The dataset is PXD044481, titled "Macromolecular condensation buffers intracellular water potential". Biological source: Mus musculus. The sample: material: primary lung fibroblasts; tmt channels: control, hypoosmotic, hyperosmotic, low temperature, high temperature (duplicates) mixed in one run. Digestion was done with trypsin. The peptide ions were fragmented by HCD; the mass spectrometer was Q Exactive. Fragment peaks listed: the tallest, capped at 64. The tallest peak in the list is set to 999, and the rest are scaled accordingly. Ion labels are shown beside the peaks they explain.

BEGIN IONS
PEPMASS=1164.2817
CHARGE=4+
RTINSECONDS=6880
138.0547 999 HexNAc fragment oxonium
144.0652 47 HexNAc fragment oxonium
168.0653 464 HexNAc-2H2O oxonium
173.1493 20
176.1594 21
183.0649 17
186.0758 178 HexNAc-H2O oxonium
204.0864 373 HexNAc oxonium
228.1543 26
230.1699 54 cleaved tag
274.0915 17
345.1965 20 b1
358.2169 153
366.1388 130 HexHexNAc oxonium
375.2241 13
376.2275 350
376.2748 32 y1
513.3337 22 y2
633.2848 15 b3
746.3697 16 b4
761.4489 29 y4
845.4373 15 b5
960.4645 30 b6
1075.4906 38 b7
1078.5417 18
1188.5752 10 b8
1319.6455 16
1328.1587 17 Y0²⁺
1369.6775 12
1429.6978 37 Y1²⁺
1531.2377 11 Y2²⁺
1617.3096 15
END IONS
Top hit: [TMT6plex]-DQC[Carbamidomethyl]IVDDITYNVNDTFHK[TMT6plex] plus an N-glycan near 1997 Da; its composition is open, taking the precursor as the M+2 isotope peak (confidence 90%)
Observed mass: 4653.098 Da